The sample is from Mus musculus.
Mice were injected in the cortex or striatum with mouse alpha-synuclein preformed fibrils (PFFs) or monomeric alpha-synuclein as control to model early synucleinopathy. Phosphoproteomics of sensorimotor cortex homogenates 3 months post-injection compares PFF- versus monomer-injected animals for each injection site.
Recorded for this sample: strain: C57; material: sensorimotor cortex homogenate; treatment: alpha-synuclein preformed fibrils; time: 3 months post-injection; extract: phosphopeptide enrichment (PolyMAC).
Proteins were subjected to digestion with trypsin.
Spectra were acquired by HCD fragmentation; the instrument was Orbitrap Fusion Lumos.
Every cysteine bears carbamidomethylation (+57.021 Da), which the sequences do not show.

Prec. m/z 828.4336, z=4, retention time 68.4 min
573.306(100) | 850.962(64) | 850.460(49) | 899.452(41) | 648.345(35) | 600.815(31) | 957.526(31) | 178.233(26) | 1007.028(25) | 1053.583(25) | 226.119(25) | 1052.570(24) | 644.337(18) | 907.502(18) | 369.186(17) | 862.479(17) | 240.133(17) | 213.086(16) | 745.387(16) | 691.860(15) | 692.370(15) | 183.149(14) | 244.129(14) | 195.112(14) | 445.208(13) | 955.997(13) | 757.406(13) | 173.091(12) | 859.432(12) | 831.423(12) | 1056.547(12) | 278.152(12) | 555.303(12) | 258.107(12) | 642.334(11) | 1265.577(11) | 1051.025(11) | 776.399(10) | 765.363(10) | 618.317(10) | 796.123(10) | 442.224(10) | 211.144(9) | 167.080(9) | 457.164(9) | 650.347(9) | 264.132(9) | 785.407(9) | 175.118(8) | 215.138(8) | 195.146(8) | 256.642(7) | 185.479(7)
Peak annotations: 278.152 -> y2; 573.306 -> y5; 644.337 -> y6; 745.387 -> y7; 1052.570 -> y10; 899.452 -> y16^2; 955.997 -> y17^2; 600.815 -> b11^2; 650.347 -> b12^2; 757.406 -> b14^2; 555.303 -> y5-H2O; 850.460 -> y16-H3PO4^2; 957.526 -> y18-H3PO4^2; 211.144 -> b2-NH3; 691.860 -> b13-H2O^2; 692.370 -> b13-NH3^2; 173.091 -> internal TA; 195.112 -> internal PP; 213.086 -> internal PD; 215.138 -> internal TL; 258.107 -> internal QE; 369.186 -> internal PDR; 850.962 -> y16-H3PO4^2 13C
Call: VKKQELANSSDVTLPDRPLS[Phospho]PPLTAPPTMK
ID confidence: strong, 90%
Theoretical neutral mass: 3309.7044 Da; Mass error: +0.3 ppm; Cleavages seen: 9 of 29; Precursor neutral mass: 3309.705 Da; Order not fixed by the main ion series: V1-D11, P15-S20, P21-L23, P26-T28, M29-K30